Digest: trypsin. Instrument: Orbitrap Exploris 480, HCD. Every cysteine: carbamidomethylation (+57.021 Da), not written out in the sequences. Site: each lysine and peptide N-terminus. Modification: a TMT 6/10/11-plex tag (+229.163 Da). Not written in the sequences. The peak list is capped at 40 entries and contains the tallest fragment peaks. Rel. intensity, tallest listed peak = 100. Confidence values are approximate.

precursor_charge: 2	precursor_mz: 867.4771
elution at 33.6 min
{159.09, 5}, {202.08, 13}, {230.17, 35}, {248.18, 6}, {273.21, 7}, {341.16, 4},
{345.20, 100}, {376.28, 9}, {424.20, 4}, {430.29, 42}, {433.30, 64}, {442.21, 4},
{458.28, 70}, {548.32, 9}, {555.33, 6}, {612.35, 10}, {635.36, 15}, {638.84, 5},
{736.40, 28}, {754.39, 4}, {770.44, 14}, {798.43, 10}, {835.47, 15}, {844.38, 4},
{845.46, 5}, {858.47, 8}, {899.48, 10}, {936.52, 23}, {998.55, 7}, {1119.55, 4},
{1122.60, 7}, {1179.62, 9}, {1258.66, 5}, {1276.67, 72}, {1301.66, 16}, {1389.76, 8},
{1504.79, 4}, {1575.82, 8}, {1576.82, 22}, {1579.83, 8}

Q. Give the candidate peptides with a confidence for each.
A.
- DIPGWTVTSDGK (prob. 99%)

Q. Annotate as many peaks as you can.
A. 345.20: b1 | 1276.67: y10 | 458.28: b2 | 433.30: y2 | 430.29: a2 | 230.17: whole tag | 736.40: y5 | 936.52: y7 | 1301.66: b10 | 635.36: y4 | 835.47: y6 | 770.44: a5 | 798.43: b5 | 899.48: b6 | 612.35: b4 | 548.32: y3 | 1179.62: y9 | 376.28: y1 | 1389.76: y11 | 858.47: p-H2O²⁺ | 998.55: b7 | 1122.60: y8 | 555.33: b3 | 638.84: y10²⁺ | 1258.66: y10-H2O | 159.09: immonium W | 442.21: int. PGWT | 341.16: int. PGW

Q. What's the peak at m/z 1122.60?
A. The signal at m/z 1122.60 is annotated y8: the last 8 residues (WTVTSDGK), charge 1+.

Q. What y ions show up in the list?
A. y1, y2, y3, y4, y5, y6, y7, y8, y9, y10 and y11.

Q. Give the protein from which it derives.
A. Isoleucine--tRNA ligase (ileS, A0AAD0YX32, Chryseobacterium indologenes), residues 1023 to 1034; it is shared, with other genes numbering 1.

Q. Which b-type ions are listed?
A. b1, b2, b3, b4, b5, b6, b7 and b10.